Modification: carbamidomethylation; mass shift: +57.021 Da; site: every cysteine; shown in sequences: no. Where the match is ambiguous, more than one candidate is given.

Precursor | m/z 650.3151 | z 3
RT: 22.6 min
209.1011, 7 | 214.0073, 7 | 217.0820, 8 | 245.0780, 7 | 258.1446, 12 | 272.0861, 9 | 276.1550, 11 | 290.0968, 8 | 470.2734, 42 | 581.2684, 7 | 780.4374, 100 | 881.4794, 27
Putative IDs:
  TDAGVHASGQVAHVDLDEK (confidence 60%)
  anything else (confidence 40%)
Observed mass: 1947.923 Da
Fragment ions: 276.16 y2, 217.08 b2, 581.27 b6, 258.14 y2-H2O
Further peaks fit a co-eluting peptide: SSDETPNVPTPR/2 at m/z 650.31, with 290.10 b3, 470.27 y4, 780.44 y7, 881.48 y8

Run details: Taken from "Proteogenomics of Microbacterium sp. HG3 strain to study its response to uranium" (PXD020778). Source species: Microbacterium sp. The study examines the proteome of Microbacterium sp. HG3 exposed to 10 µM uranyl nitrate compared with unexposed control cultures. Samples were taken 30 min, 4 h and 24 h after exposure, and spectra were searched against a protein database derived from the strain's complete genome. Sample conditions: strain: HG3. Digestion protease: trypsin. The peptides were measured on Q Exactive HF.